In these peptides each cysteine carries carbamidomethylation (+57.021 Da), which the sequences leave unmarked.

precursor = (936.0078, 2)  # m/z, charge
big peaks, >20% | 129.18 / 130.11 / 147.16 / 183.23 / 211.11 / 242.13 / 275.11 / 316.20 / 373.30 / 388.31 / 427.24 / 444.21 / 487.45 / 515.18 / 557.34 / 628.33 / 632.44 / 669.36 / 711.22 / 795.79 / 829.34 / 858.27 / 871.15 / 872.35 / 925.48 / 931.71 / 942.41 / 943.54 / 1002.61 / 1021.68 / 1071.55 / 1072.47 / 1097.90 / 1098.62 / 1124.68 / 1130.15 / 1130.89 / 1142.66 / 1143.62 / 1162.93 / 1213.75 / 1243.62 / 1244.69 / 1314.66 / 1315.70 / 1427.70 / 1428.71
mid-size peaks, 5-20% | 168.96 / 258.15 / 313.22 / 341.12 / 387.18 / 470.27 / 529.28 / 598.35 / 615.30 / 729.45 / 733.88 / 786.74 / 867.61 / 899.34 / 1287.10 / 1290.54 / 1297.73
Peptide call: LQMALATAENNVQVLQK
Confidence: 0.99
Modified residues: none
Elemental formula: C80H139N23O26S
Calculated monoisotopic mass: 1869.9982 Da
Mass error: +1.5 ppm
Share of listed intensity explained: 55%
Protein match: Family with sequence similarity 184, member A (Fam184a, E9PW83)
Residues: 329-345
Organism: Mus musculus
Observed mass: 1870.001 Da
Residues the ladder does not order: L1-Q2, N10-V12, Q13-V14
Matched peaks: 1243.62 [y11] | 1314.66 [y12] | 242.13 [b2] | 1142.66 [y10] | 1071.55 [y9] | 1244.69 [y11 13C] | 1315.70 [y12 13C] | 444.21 [b4] | 373.30 [b3] | 388.31 [y3] | 1427.70 [y13] | 1072.47 [y9 13C] | 942.41 [y8] | 1428.71 [y13 13C] | 1143.62 [y10 13C] | 1124.68 [y10-H2O] | 925.48 [y8-NH3] | 628.33 [b6] | 557.34 [b5] | 275.11 [y2] | 427.24 [b4-NH3] | 147.16 [y1] | 1297.73 [y12-NH3] | 598.35 [y5-NH3] | 258.15 [y2-NH3] | 470.27 [y4-NH3] | 729.45 [b7] | 529.28 [a5] | 615.30 [y5]

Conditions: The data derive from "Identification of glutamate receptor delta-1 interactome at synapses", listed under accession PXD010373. Organism: Mus musculus. Sample details: strain: Swiss; material: brain synaptic membrane fraction; time: postnatal day 15; extract: immunoprecipitation, on-bead tryptic digest. Proteolysis was carried out with trypsin. Spectra were recorded on Orbitrap Fusion Lumos using HCD fragmentation. Fragment masses are of low resolution, good to about 0.5 m/z.